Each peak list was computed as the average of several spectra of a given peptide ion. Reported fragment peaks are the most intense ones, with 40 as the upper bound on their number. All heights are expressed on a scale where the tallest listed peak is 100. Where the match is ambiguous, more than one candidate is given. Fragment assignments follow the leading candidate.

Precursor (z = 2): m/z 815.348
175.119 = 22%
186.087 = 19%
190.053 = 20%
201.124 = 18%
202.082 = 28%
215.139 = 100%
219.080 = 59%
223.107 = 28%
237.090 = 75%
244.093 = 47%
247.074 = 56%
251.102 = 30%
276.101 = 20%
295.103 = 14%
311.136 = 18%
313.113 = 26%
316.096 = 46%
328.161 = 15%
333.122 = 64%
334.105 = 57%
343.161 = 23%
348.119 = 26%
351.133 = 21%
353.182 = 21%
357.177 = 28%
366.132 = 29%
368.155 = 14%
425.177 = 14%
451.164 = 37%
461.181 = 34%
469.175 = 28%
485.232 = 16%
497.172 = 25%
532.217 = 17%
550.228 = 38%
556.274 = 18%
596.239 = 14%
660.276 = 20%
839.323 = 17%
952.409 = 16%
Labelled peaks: y_2 +SM (237.090); y_4 +GG (351.133); y_6 +AQ (550.228); b_2 +MD (247.074); b_3 +S (334.105); b_4 +Y (497.172); b_5 +V (596.239); b_7 +DQ (839.323); b_8 +L (952.409); y_3-H2O (276.101); y_4-H2O (333.122); y_5-H2O (461.181); y_6-H2O (532.217); y_7-H2O (660.276); b_3-H2O (316.096); a_2 (219.080); a_4 (469.175); internal-QG (186.087); internal-GGS (202.082); internal-SY-CO (223.107); internal-DQ (244.093); internal-SY (251.102); internal-QAQ (328.161); internal-VDQ (343.161); internal-DSY-H2O (348.119); internal-DQL (357.177); internal-DSY (366.132); internal-DQLQ (485.232)
Assignment: MDSYVDQLQAQGGSM
Est. probability: 0.99
Competing matches: none found
Modifications: none | Elemental formula: C66H104N18O26S2 | Share of listed intensity explained: 73% | Protein: Fumarate hydratase class I, aerobic (fumA, P0AC33) | Species: Escherichia coli

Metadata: Organism(s): Escherichia coli. These are HCD spectra.